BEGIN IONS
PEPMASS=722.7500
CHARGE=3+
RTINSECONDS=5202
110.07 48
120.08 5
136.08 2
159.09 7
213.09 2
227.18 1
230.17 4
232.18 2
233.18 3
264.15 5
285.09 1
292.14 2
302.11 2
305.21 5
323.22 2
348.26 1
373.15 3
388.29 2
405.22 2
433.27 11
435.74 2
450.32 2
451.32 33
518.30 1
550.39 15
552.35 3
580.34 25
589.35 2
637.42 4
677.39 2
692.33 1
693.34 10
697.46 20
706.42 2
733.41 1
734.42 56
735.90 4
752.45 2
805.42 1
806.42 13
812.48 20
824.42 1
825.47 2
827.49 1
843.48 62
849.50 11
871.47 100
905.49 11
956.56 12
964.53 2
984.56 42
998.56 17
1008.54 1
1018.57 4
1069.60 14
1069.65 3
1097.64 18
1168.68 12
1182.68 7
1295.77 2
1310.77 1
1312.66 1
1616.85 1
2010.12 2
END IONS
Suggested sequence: [TMTpro]-QFPGHLLAWDFVK[TMTpro]
Conf.: 0.99
Mods: a TMTpro tag on the N-terminus and a TMTpro tag on K13; Mass error: -0.0 ppm; Matched intensity: 85%; Cleavages seen: 12 of 12; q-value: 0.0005; Protein: Leucyl-cystinyl aminopeptidase (Lnpep, P97629); Location: 934-946
Fragment annotation: 110.07 imm(H) | 120.08 imm(F) | 159.09 imm(W) | 227.18 LL internal | 292.14 PGH internal | 302.11 WD internal | 305.21 whole tag | 373.15 AWD internal | 405.22 PGHL internal | 433.27 b1 | 451.32 y1 | 518.30 PGHLL internal | 550.39 y2 | 552.35 a2 | 580.34 b2 | 589.35 PGHLLA internal | 677.39 b3 | 697.46 y3 | 706.42 a4 | 734.42 b4 | 812.48 y4 | 843.48 a5 | 871.47 b5 | 956.56 a6 | 984.56 b6 | 998.56 y5 | 1069.60 y6 | 1069.65 a7 | 1097.64 b7 | 1168.68 b8 | 1182.68 y7 | 1295.77 y8 | 1616.85 b11

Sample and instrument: The sample analysed here came from Rattus norvegicus. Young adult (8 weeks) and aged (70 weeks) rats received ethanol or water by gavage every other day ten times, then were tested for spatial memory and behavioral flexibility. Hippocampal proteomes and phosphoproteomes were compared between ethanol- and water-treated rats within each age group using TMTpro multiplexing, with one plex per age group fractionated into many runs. Experimental condition: material: hippocampus; time: aged (70 weeks old at start); tmt mix: ethanol gavage and water gavage rats; fraction: 19. The proteins were cleaved with trypsin. MS instrument: Q Exactive HF.